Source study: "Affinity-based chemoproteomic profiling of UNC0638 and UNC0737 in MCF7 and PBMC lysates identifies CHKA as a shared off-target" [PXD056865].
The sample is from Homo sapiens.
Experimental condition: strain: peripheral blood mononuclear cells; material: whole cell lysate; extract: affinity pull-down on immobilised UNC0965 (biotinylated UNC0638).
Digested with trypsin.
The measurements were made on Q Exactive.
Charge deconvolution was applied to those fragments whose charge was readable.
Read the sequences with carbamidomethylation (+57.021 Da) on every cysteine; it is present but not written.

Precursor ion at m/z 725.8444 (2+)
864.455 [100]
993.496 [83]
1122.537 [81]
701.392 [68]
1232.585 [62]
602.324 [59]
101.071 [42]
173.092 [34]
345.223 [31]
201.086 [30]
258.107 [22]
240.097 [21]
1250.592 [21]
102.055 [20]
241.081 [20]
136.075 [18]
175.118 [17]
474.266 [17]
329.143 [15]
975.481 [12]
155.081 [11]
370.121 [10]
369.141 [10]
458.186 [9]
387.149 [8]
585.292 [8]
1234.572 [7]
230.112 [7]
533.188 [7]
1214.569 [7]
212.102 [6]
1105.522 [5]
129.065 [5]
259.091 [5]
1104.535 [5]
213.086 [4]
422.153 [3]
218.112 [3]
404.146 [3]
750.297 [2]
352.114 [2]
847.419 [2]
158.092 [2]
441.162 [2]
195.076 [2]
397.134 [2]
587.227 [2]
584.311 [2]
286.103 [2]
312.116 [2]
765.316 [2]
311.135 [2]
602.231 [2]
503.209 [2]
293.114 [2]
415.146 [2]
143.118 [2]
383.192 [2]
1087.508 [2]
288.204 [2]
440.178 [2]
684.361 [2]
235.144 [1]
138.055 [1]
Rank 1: AEQEEYVQEGIR
Confidence: high
Modified residues: none
Elemental formula: C61H95N17O24
Monoisotopic mass: 1449.6736 Da
Matched intensity: 91%
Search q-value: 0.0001
Measured neutral mass: 1449.674 Da
Peak annotations:
101.071: Imm-Q
102.055: Imm-E
136.075: Imm-Y
158.092: y1-NH3
173.092: a2
175.118: y1
201.086: b2
230.112: internal-EQ-CO
240.097: internal-EQ-H2O
241.081: internal-EE-H2O
258.107: internal-EQ
259.091: internal-EE
288.204: y2
293.114: internal-EY
311.135: b3-H2O
312.116: b3-NH3
329.143: b3
345.223: y3
369.141: internal-EQE-H2O
387.149: internal-EQE
404.146: internal-EEY-H2O
422.153: internal-EEY
440.178: b4-H2O
441.162: b4-NH3
458.186: b4
474.266: y4
584.311: y5-H2O
585.292: y5-NH3
587.227: b5
602.324: y5
684.361: y6-NH3
701.392: y6
750.297: b6
864.455: y7
975.481: y8-H2O
993.496: y8
1104.535: y9-H2O
1105.522: y9-NH3
1122.537: y9
1232.585: y10-H2O
1250.592: y10